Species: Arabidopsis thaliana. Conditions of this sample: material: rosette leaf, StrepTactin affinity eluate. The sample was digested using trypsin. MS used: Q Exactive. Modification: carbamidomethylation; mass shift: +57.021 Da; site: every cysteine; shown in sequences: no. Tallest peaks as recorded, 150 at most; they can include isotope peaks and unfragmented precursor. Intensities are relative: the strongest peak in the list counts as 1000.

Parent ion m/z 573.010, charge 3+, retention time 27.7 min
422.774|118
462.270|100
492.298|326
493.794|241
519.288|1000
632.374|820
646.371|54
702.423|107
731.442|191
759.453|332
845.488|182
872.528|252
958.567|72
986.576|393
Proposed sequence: LAGHLPLGLNVLGSSLR, confident
Modified residues: none
Chemical formula: C77H133N23O21
Calculated monoisotopic mass: 1716.0046 Da
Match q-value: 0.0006
Observed mass: 1716.008 Da
Peaks accounted for: 519.288 -> y5, 632.374 -> y6, 986.576 -> b10, 759.453 -> b8, 492.298 -> b5, 872.528 -> b9, 493.794 -> b10²⁺, 731.442 -> y7, 845.488 -> y8, 702.423 -> b7, 462.270 -> y4, 958.567 -> y9